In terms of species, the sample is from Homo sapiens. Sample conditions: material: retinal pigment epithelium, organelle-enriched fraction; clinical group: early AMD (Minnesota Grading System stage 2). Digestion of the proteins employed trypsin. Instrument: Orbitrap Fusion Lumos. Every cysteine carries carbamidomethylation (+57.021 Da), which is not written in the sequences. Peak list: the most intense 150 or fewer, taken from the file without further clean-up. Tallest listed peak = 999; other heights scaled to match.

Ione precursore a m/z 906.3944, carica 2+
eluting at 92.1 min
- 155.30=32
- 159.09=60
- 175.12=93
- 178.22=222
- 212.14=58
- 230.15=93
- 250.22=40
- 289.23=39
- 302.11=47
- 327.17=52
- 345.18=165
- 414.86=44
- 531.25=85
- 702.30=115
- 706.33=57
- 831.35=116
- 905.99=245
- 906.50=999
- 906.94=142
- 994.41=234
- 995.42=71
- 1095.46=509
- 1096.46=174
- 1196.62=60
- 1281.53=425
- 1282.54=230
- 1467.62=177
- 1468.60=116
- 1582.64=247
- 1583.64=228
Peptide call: TKDWWTYEFCYGR, probability 99%
Modifications: only the fixed ones
Elemental formula: C85H110N20O23S
Calculated mass: 1810.7773 Da
Explained intensity: 61%
Bonds covered: 8 of 12
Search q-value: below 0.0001
Neutral mass: 1810.774 Da
Stretches of unproven order: T1-K2, F9-G12
Ions assigned: 159.09 [immonium W], 175.12 [y1], 212.14 [b2-H2O], 230.15 [b2], 302.11 [DW internal], 327.17 [b3-H2O], 345.18 [b3], 531.25 [b4], 702.30 [y5], 831.35 [y6], 994.41 [y7], 995.42 [y7 13C], 1095.46 [y8], 1096.46 [y8 13C], 1281.53 [y9], 1282.54 [y9 13C], 1467.62 [y10], 1582.64 [y11], 1583.64 [y11 13C]